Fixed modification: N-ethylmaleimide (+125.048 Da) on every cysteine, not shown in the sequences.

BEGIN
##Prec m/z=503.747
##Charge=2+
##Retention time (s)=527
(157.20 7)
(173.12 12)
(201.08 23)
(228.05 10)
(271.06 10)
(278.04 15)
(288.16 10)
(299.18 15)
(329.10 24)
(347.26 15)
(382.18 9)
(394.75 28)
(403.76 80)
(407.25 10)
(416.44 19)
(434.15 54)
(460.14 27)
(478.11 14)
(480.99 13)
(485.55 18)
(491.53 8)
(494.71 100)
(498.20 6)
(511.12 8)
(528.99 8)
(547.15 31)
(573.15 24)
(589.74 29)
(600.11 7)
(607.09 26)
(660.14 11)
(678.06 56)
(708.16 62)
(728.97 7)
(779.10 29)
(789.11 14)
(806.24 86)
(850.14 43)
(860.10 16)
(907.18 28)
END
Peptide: AEQMISEAK - 0.99
Modified residues: none | Calculated mass: 1005.4801 Da | Observed mass: 1005.479 Da | Order taken from the database: A1-E2
Marked peaks:
173.12: a2
201.08: b2
329.10: b3
347.26: y3
403.76: y7 2+
434.15: y4
460.14: b4
494.71: p-H2O 2+
547.15: y5
573.15: b5
660.14: b6
678.06: y6
789.11: b7
806.24: y7
860.10: b8

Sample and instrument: Digestion of the proteins employed trypsin. Instrument: Orbitrap Fusion Lumos, CID. The fragment scans are low resolution (about ±0.5 m/z).